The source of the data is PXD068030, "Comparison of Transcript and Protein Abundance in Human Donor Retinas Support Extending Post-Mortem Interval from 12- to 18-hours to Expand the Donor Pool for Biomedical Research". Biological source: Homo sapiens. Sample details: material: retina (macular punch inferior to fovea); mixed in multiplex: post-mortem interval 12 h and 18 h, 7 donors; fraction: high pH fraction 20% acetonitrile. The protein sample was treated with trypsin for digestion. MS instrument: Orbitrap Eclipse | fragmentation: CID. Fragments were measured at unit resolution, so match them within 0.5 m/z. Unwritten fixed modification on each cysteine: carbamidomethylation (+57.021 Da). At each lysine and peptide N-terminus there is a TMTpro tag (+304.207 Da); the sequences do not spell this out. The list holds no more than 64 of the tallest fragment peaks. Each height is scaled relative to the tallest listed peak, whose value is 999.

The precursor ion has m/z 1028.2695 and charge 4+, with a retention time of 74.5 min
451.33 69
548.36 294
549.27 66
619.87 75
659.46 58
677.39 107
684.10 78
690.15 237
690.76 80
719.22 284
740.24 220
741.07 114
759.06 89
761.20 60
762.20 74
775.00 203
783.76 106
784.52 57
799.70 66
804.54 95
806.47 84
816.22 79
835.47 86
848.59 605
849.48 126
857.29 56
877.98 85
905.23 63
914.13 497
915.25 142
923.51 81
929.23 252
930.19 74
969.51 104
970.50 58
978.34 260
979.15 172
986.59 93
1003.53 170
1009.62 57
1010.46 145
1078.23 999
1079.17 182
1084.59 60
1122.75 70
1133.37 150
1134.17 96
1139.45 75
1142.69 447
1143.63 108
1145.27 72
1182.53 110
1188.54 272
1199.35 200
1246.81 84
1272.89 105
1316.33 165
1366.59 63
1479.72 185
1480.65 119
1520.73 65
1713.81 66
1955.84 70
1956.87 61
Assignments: 451.33 [y_1], 548.36 [y_2], 549.27 [y_2+i], 659.46 [y_3-H2O], 677.39 [y_3], 759.06 [y_7²⁺], 762.20 [y_14³⁺], 806.47 [y_4], 816.22 [y_8²⁺], 835.47 [b_5], 848.59 [y_16³⁺ or b_13-H2O²⁺], 877.98 [y_17³⁺], 914.13 [b_14²⁺], 929.23 [y_10²⁺], 969.51 [y_5], 970.50 [y_5+i], 978.34 [b_15²⁺], 1003.53 [b_7-H2O], 1078.23 [y_13²⁺], 1084.59 [y_6], 1122.75 [b_8], 1142.69 [y_14²⁺], 1199.35 [y_15²⁺], 1272.89 [y_16²⁺], 1316.33 [y_17²⁺], 1366.59 [b_10], 1479.72 [b_11], 1480.65 [b_11+i], 1713.81 [b_13], 1955.84 [b_15], 1956.87 [b_15+i]
Proposed peptide: SQEGESVTEDISFLESPNPENKDYEEPK
Confidence: 0.99
Other possibilities: nothing close
Monoisotopic mass: 4109.0422 Da
Precursor error: +1.6 ppm
Bonds covered: 17 of 27
Protein: Protein sel-1 homolog 1 (SEL1L, Q9UBV2)
Species: Homo sapiens
Measured neutral mass: 4109.049 Da
Order not shown by the fragments: S1-E5, S6-T8, E9-D10, S16-N18, P19-E20